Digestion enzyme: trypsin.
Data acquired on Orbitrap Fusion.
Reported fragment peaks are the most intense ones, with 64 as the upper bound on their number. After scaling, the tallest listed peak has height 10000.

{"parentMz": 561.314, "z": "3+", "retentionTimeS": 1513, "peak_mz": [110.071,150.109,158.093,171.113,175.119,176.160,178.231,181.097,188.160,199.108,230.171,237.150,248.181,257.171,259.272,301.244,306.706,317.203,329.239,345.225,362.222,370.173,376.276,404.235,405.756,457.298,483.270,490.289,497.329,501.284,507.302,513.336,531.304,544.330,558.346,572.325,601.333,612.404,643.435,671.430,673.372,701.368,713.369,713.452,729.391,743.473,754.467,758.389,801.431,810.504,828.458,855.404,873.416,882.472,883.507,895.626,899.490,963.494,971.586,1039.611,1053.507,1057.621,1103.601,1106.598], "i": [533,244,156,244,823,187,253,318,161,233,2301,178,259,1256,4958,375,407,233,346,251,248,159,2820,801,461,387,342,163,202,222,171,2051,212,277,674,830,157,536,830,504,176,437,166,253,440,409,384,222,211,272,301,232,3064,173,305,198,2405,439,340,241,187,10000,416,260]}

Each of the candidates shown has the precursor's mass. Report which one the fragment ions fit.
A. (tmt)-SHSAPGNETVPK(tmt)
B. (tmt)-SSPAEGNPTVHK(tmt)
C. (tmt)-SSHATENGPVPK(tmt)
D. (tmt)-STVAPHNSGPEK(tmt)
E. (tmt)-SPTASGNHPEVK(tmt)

Candidate B. Matched fragment ions of the b and y series: 2 for A, 14 for B, 4 for C, 2 for D and 3 for E.

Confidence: 99%
Explained peaks: 376.276 is y1; 230.171 is intact tag; 513.336 is y2; 257.171 is y2^2; 572.325 is b4; 404.235 is b2; 612.404 is y3; 110.071 is imm(H); 405.756 is y5^2; 701.368 is b5; 306.706 is y3^2; 544.330 is a4; 810.504 is y5; 713.452 is y4; 317.203 is b1; 855.404 is b7-NH3; 501.284 is b3; 758.389 is b6; 1053.507 is b9-NH3; 673.372 is a5; 370.173 is internal GNPT